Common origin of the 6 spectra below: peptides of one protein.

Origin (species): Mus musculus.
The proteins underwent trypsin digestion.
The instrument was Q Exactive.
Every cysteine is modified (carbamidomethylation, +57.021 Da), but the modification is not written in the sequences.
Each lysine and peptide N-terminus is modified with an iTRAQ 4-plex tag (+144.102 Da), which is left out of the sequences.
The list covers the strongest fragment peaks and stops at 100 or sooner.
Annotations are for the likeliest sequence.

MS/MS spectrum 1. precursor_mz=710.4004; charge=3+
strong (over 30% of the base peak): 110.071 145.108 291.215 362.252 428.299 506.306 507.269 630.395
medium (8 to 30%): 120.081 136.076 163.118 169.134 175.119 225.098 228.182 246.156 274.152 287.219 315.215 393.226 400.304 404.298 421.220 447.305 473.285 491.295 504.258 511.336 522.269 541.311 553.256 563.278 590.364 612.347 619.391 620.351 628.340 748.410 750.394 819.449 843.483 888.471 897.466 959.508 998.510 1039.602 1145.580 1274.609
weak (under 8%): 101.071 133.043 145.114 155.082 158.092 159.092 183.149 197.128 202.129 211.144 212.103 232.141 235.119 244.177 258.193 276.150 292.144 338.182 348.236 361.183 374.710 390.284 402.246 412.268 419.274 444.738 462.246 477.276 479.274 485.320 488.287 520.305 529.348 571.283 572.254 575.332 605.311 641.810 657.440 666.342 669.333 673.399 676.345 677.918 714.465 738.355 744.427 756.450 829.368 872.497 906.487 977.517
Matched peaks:
m/z 291.215: y1
m/z 419.274: y2
m/z 506.306: y3
m/z 619.391: y4
m/z 756.450: y5
m/z 843.483: y6
m/z 1039.602: y8
m/z 520.305: y8^2
m/z 232.141: b1
m/z 507.269: b3
m/z 620.351: b4
m/z 748.410: b5
m/z 819.449: b6
m/z 906.487: b7
m/z 977.517: b8
m/z 402.246: y2-NH3
m/z 888.471: b7-H2O
m/z 959.508: b8-H2O
m/z 479.274: a3
m/z 338.182: SHI internal
m/z 421.220: PVSH internal
m/z 101.071: Q immonium
m/z 110.071: H immonium
m/z 120.081: F immonium
m/z 145.108: cleaved tag
Putative peptide: SFQIQASALPVSHISQK
Probability correct: 99%

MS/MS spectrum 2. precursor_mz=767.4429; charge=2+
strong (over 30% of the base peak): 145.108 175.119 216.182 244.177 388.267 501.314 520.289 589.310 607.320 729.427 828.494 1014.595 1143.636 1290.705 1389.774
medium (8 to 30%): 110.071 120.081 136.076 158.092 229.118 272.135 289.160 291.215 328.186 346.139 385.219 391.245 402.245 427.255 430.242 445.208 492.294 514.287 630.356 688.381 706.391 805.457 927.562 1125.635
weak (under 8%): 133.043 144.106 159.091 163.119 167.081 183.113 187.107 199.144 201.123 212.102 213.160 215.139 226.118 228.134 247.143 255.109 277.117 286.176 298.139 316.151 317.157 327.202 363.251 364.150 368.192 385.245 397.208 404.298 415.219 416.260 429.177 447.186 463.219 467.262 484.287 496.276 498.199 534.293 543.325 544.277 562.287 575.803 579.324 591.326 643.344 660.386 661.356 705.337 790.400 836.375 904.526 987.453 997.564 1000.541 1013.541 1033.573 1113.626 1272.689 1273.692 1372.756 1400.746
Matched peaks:
m/z 175.119: y1
m/z 289.160: y2
m/z 402.245: y3
m/z 501.314: y4
m/z 630.356: y5
m/z 729.427: y6
m/z 828.494: y7
m/z 927.562: y8
m/z 1014.595: y9
m/z 1143.636: y10
m/z 1290.705: y11
m/z 244.177: b1
m/z 391.245: b2
m/z 520.289: b3
m/z 607.320: b4
m/z 706.391: b5
m/z 805.457: b6
m/z 904.526: b7
m/z 1033.573: b8
m/z 158.092: y1-NH3
m/z 272.135: y2-NH3
m/z 385.219: y3-NH3
m/z 484.287: y4-NH3
m/z 997.564: y9-NH3
m/z 1125.635: y10-H2O
m/z 1272.689: y11-H2O
m/z 589.310: b4-H2O
m/z 688.381: b5-H2O
m/z 216.182: a1
m/z 363.251: a2
m/z 492.294: a3
m/z 579.324: a4
m/z 187.107: SV internal
m/z 199.144: VV internal
m/z 201.123: VE-CO internal
m/z 213.160: VL internal
m/z 228.134: LN internal
m/z 229.118: VE internal
m/z 277.117: FE internal
m/z 286.176: SVV internal
m/z 298.139: ESV-H2O internal
m/z 316.151: ESV internal
m/z 327.202: VLN internal
m/z 328.186: VVE internal
m/z 346.139: FES-H2O internal
m/z 364.150: FES internal
m/z 385.245: SVVV internal
m/z 415.219: ESVV internal
m/z 427.255: VVVE internal
m/z 463.219: FESV internal
m/z 120.081: F immonium
m/z 145.108: cleaved tag
m/z 1273.692: y11-H2O M+1
Putative peptide: VFESVVVEVLNR
Probability correct: 99%

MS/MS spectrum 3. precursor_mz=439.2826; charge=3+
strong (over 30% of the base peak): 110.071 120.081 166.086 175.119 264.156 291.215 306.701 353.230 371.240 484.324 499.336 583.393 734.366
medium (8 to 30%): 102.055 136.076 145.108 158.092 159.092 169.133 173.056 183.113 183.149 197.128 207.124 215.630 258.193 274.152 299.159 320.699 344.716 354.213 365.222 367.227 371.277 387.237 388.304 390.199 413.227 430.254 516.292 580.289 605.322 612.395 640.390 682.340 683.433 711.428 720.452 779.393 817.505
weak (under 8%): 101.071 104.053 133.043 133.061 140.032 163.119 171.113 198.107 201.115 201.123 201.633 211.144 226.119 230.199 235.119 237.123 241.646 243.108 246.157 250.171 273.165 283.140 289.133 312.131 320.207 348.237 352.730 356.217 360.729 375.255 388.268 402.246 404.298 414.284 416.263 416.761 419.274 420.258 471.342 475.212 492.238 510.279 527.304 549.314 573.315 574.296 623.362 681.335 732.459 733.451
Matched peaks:
m/z 175.119: y1
m/z 371.240: y3
m/z 484.324: y4
m/z 583.393: y5
m/z 720.452: y6
m/z 360.729: y6^2
m/z 817.505: y7
m/z 258.193: b1
m/z 371.277: b2
m/z 499.336: b3
m/z 733.451: b5
m/z 367.227: b5^2
m/z 416.761: b6^2
m/z 158.092: y1-NH3
m/z 353.230: y3-H2O
m/z 354.213: y3-NH3
m/z 230.199: a1
m/z 471.342: a3
m/z 101.071: Q immonium
m/z 110.071: H immonium
m/z 145.108: cleaved tag
Putative peptide: ILQPHVIPVR
Probability correct: 99%

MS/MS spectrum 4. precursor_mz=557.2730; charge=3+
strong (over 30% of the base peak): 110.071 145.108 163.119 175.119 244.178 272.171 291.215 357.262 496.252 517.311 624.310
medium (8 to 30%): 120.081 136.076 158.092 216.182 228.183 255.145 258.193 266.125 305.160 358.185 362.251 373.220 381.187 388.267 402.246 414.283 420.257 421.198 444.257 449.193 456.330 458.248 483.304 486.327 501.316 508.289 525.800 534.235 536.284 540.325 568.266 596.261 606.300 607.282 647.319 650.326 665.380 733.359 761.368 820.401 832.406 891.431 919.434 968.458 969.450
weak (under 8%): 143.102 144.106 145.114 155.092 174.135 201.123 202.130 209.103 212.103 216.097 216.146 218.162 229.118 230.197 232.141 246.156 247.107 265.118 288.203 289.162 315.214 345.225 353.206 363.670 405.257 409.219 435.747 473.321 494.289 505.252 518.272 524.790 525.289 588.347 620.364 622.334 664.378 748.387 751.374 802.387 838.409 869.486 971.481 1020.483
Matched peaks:
m/z 175.119: y1
m/z 409.219: y3
m/z 496.252: y4
m/z 624.310: y5
m/z 761.368: y6
m/z 381.187: y6^2
m/z 832.406: y7
m/z 919.434: y8
m/z 1020.483: y9
m/z 244.178: b1
m/z 373.220: b2
m/z 536.284: b3
m/z 650.326: b4
m/z 751.374: b5
m/z 838.409: b6
m/z 158.092: y1-NH3
m/z 305.160: y2-NH3
m/z 606.300: y5-H2O
m/z 607.282: y5-NH3
m/z 518.272: b3-H2O
m/z 733.359: b5-H2O
m/z 820.401: b6-H2O
m/z 891.431: b7-H2O
m/z 216.182: a1
m/z 345.225: a2
m/z 508.289: a3
m/z 622.334: a4
m/z 209.103: AH internal
m/z 216.097: NT internal
m/z 266.125: HQ internal
m/z 110.071: H immonium
m/z 120.081: F immonium
m/z 136.076: Y immonium
m/z 145.108: cleaved tag
Putative peptide: VEYNTSAHQSSFR
Probability correct: 99%

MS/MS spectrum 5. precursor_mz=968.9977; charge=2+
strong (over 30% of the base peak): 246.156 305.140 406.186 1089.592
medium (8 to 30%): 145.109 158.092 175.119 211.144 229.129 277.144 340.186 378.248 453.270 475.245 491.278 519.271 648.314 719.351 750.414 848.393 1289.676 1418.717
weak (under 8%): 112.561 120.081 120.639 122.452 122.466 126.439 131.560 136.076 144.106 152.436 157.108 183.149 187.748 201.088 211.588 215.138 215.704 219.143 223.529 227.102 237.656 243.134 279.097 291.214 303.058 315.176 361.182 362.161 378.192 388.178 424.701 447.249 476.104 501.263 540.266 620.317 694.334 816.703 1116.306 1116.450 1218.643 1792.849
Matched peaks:
m/z 175.119: y1
m/z 246.156: y2
m/z 361.182: y3
m/z 750.414: y6
m/z 1089.592: y9
m/z 1218.643: y10
m/z 1289.676: y11
m/z 1418.717: y12
m/z 305.140: b1
m/z 406.186: b2
m/z 519.271: b3
m/z 648.314: b4
m/z 719.351: b5
m/z 848.393: b6
m/z 157.108: y1-H2O
m/z 158.092: y1-NH3
m/z 229.129: y2-NH3
m/z 388.178: b2-H2O
m/z 501.263: b3-H2O
m/z 277.144: a1
m/z 378.192: a2
m/z 491.278: a3
m/z 620.317: a4
m/z 183.149: PL-CO internal
m/z 201.088: EA internal
m/z 211.144: PL internal
m/z 215.138: TI internal
m/z 227.102: EP internal
m/z 243.134: IE internal
m/z 279.097: YD internal
m/z 340.186: EPL internal
m/z 453.270: PLEI internal
m/z 136.076: Y immonium
m/z 145.109: cleaved tag
Putative peptide: CTIEAEPLEIIYDAR
Probability correct: 99%

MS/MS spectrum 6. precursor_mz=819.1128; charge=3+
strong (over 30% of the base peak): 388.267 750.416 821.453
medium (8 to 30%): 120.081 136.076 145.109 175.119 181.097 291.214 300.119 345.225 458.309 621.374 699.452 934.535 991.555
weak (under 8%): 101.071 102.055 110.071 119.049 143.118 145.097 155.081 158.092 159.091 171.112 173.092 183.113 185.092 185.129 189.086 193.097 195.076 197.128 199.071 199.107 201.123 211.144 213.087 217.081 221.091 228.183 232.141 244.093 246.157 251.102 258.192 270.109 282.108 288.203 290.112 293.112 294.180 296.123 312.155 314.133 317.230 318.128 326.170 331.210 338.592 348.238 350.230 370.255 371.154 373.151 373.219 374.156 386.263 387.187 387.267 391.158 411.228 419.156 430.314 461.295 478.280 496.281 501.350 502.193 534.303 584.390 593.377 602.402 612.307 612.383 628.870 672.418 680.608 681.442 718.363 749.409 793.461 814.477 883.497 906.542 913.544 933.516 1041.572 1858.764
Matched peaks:
m/z 291.214: y1
m/z 388.267: y2
m/z 501.350: y3
m/z 602.402: y4
m/z 699.452: y5
m/z 350.230: y5^2
m/z 814.477: y6
m/z 913.544: y7
m/z 232.141: b1
m/z 345.225: b2
m/z 458.309: b3
m/z 621.374: b4
m/z 750.416: b5
m/z 821.453: b6
m/z 934.535: b7
m/z 991.555: b8
m/z 370.255: y2-H2O
m/z 584.390: y4-H2O
m/z 681.442: y5-H2O
m/z 317.230: a2
m/z 430.314: a3
m/z 593.377: a4
m/z 793.461: a6
m/z 906.542: a7
m/z 143.118: IG-CO internal
m/z 145.097: TA-CO internal
m/z 155.081: TA-H2O internal
m/z 171.112: IG internal
m/z 173.092: TA internal
m/z 181.097: PT-H2O internal
m/z 185.092: DP-CO internal
m/z 185.129: AI internal
m/z 189.086: SE-CO internal
m/z 193.097: GY-CO internal
m/z 199.071: SE-H2O internal
m/z 199.107: PT internal
m/z 211.144: LP internal
m/z 213.087: DP internal
m/z 217.081: SE internal
m/z 221.091: GY internal
m/z 251.102: YS internal
m/z 293.112: YE internal
m/z 296.123: DPT-H2O internal
m/z 300.119: SET-H2O internal
m/z 312.155: VDP internal
m/z 314.133: DPT internal
m/z 318.128: SET internal
m/z 387.187: TAVD internal
m/z 102.055: E immonium
m/z 136.076: Y immonium
m/z 145.109: cleaved tag
Putative peptide: SLLYEAIGYSETAVDPTLPK
Probability correct: 99%

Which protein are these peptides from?
Intermembrane lipid transfer protein VPS13A (Vps13a, Q5H8C4).